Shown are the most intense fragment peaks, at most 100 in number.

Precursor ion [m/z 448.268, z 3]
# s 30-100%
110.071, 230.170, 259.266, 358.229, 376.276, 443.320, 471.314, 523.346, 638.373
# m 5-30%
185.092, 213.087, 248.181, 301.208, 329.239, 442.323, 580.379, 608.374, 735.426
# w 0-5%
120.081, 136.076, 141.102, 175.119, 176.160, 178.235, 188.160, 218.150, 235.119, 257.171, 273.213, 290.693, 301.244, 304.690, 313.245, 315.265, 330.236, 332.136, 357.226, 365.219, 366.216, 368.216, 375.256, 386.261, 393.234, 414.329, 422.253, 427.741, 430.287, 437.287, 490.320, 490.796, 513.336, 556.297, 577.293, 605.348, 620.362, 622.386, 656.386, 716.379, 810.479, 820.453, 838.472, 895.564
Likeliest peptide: (tmt)-AGIHPN(deam)FK(tmt), high
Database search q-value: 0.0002; Measured neutral mass: 1341.782 Da; Residues the ladder does not order: none
Interpreted peaks: 110.071: immonium H; 120.081: immonium F; 185.092: internal-PN(deam)-CO; 213.087: internal-PN(deam); 230.170: whole tag; 235.119: internal-HP; 273.213: a1; 301.208: b1; 304.690: b4++; 330.236: a2; 358.229: b2; 368.216: y4++; 376.276: y1; 443.320: a3; 471.314: b3; 523.346: y2; 580.379: a4; 608.374: b4; 620.362: y3-H2O; 638.373: y3; 735.426: y4; 820.453: b6

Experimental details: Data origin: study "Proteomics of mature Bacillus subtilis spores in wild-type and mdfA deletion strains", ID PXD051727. The origin of the sample is Bacillus subtilis PY79. Conditions of this sample: strain: PY79; material: mature spores; extract: high pH reversed-phase peptide fraction; fraction: 5. Digestion: trypsin. Acquisition was done on Orbitrap Fusion.